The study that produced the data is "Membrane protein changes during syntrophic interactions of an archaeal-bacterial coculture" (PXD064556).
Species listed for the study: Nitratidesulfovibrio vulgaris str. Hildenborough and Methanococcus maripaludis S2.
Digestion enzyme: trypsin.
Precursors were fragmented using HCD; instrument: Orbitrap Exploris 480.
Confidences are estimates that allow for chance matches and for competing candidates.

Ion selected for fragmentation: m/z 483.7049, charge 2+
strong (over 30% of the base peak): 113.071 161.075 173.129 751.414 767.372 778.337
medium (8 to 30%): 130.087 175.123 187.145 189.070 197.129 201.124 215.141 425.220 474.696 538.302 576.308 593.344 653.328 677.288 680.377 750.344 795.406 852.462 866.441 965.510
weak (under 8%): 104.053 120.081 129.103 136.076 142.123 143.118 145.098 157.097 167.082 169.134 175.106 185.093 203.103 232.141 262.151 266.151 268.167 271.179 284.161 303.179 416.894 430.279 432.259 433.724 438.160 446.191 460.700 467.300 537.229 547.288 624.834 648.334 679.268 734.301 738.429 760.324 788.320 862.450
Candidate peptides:
1. MGVMDEER	65%
Peak annotations: 104.05 [M immonium]; 161.08 [a_2]; 189.07 [b_2]; 474.70 [prec-H2O²⁺]; 679.27 [y_5]; 760.32 [y_6-H2O]; 778.34 [y_6]
Probably co-isolated: TTPSVVAFTDKER, charge 3, m/z 484.26; its peaks: 203.10 [b_2]; 432.26 [y_3]; 648.33 [y_5]; 866.44 [y_7]; 965.51 [y_8]